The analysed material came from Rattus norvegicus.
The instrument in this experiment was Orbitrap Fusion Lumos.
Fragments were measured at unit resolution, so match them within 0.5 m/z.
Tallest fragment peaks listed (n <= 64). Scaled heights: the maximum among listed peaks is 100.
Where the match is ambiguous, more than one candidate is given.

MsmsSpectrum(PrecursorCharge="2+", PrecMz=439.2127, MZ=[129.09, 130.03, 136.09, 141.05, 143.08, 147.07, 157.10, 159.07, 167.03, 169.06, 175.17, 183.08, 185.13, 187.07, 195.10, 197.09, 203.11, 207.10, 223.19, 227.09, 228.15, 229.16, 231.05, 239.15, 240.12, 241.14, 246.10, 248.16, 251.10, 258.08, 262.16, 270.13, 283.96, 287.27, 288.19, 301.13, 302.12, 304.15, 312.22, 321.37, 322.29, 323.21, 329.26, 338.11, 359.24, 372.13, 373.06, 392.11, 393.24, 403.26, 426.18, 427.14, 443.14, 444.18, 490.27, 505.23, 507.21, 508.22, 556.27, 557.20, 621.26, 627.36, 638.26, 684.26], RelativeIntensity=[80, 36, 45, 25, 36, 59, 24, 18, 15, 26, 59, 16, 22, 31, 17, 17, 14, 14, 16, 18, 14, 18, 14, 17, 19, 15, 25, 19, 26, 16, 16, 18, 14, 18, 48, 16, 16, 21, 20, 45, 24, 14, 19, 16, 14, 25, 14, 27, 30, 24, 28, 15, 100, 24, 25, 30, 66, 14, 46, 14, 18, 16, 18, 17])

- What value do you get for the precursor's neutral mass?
  Subtract 1.00728 from the m/z and multiply the result by 2: 876.411 Da.

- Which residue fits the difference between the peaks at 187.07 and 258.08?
  The gap amounts to 71.01; the matching residue is alanine (A) at residue mass 71.04.

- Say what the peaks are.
  175.17 is y1; 246.10 is y2; 393.24 is y3; 507.21 is y4; 187.07 is b2; 258.08 is b3; 157.10 is y1-H2O; 229.16 is y2-NH3; 169.06 is b2-H2O; 240.12 is b3-H2O; 159.07 is a2; 508.22 is y4 isotope

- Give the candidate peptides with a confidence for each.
  #1 EGALNM[Oxidation]AR | 99%

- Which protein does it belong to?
  MYG1 exonuclease (Myg1, Q641W2), residues 356 to 363.